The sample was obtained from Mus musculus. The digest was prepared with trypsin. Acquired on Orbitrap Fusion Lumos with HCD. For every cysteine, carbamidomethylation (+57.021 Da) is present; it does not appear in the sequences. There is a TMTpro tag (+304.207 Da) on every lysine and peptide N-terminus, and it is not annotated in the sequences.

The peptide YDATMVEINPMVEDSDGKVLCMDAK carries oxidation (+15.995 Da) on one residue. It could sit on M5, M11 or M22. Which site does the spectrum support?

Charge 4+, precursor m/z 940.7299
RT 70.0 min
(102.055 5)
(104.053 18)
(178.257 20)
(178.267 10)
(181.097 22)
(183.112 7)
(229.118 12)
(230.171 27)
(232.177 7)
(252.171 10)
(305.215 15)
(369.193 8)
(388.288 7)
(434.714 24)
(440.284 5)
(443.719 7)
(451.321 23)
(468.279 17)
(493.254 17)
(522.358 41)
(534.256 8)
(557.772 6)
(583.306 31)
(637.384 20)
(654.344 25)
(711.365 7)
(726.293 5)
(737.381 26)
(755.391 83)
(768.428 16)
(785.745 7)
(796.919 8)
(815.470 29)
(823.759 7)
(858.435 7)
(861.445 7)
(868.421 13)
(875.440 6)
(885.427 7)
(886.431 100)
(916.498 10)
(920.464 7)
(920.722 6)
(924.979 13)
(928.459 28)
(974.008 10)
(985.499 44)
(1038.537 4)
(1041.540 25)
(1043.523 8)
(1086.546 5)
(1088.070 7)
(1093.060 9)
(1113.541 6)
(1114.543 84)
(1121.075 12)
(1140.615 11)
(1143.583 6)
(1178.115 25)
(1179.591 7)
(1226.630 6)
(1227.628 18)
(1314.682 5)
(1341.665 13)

b5 at 886.431, b6 at 985.499 and b7 at 1114.543 can be explained by M11 but not by M5. M11, not M22, is consistent with y9^2 at 815.470, y5 at 928.459 and y6 at 1041.540. The answer is M11, corresponding to YDATMVEINPM(ox)VEDSDGKVLCMDAK.

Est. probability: 0.99
Annotation: [(102.055, "imm(E)"), (104.053, "imm(M)"), (229.118, "int(VE)"), (305.215, "intact tag"), (440.284, "a1"), (451.321, "y1"), (468.279, "b1"), (522.358, "y2"), (583.306, "b2"), (637.384, "y3"), (654.344, "b3"), (737.381, "b4-H2O"), (755.391, "b4"), (768.428, "y4"), (815.470, "y9^2"), (858.435, "a5"), (868.421, "b5-H2O"), (886.431, "b5"), (916.498, "y11^2"), (928.459, "y5"), (974.008, "y12^2"), (985.499, "b6"), (1038.537, "y13^2"), (1041.540, "y6"), (1086.546, "a7"), (1088.070, "y14^2"), (1114.543, "b7"), (1140.615, "y7"), (1227.628, "b8"), (1314.682, "y18-H2O^2"), (1341.665, "b9")]